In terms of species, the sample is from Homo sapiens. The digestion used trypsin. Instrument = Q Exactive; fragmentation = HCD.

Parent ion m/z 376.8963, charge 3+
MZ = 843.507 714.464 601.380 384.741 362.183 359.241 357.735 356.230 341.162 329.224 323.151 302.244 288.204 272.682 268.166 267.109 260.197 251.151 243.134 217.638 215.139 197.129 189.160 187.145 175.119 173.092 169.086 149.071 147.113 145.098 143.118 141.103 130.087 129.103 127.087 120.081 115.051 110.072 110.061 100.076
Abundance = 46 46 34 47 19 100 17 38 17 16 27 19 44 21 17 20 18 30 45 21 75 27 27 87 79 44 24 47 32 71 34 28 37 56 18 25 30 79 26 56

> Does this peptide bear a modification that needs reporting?
Affirmative: a diglycine remnant of ubiquitin on K6.

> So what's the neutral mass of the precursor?
(m/z − 1.00728) × 3 = 1127.667 Da.

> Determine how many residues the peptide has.
A total of 9 residues.

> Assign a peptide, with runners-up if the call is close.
{"ATIELK(+114.04)ALR": "99%"}

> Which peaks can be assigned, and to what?
- 175.119: y1
- 288.204: y2
- 359.241: y3
- 601.380: y4
- 714.464: y5
- 357.735: y5++
- 843.507: y6
- 173.092: b2
- 268.166: b3-H2O
- 145.098: a2

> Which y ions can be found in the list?
y1, y2, y3, y4, y5 and y6.

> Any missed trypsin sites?
Missed sites: 0.

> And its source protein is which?
SWI/SNF-related matrix-associated actin-dependent regulator of chromatin subfamily A member 4 (SMARCA4, P51532), residues 400 to 408.